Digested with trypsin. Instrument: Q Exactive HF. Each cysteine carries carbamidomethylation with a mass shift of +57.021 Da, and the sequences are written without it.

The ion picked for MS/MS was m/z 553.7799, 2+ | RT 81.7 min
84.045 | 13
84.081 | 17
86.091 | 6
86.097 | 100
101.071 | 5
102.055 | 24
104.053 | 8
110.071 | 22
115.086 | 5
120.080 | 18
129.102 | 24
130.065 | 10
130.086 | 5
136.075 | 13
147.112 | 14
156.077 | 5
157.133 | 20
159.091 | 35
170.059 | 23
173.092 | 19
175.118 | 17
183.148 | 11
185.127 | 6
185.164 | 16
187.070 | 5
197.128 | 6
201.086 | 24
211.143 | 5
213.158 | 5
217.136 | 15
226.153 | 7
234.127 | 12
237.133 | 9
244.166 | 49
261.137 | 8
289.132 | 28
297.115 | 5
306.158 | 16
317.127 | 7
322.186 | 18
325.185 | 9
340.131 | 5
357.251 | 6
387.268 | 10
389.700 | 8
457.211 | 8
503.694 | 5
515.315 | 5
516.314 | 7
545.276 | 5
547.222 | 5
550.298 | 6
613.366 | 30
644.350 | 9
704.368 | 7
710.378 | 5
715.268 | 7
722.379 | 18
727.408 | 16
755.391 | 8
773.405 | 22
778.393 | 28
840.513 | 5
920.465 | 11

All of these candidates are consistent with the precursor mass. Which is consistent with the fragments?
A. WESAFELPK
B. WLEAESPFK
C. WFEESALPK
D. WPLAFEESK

C fits best. Count the b and y ions that match: 4 for A, 2 for B, 7 for C and 2 for D.

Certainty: 0.99
Peak assignments:
147.11  y1
244.17  y2
357.25  y3
515.32  y5
644.35  y6
773.41  y7
920.47  y8
129.10  y1-H2O
130.09  y1-NH3
226.15  y2-H2O
755.39  y7-H2O
306.16  a2
545.28  p-NH3²⁺
84.05  immonium E-H2O
84.08  immonium K-NH3
86.10  immonium L/I
102.06  immonium E
120.08  immonium F
159.09  immonium W
Probably co-isolated: HVLSVGEPLNPEVIR (3+, m/z 553.65): y1 175.12, b2 237.13, y3 387.27, y4 516.31, y5 613.37, b7 722.38, y6 727.41